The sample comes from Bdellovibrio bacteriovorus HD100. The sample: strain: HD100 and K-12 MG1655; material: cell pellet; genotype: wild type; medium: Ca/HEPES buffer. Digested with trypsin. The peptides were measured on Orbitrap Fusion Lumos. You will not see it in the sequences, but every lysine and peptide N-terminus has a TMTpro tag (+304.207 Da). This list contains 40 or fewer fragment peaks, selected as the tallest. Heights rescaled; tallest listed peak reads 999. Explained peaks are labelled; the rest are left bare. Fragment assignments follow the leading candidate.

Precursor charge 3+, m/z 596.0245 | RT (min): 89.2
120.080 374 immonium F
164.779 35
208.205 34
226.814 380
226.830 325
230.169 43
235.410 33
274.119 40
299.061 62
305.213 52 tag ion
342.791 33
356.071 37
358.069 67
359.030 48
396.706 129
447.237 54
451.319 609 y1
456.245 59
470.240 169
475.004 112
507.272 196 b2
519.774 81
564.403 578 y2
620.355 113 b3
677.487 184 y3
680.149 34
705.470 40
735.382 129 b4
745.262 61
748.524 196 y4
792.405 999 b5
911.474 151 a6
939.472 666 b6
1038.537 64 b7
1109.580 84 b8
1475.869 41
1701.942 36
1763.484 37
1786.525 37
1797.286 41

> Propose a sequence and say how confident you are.
SDIDGFVALLK
Match probability: 0.99

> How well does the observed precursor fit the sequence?
The calculated m/z is 596.0251, so the error is -0.9 ppm.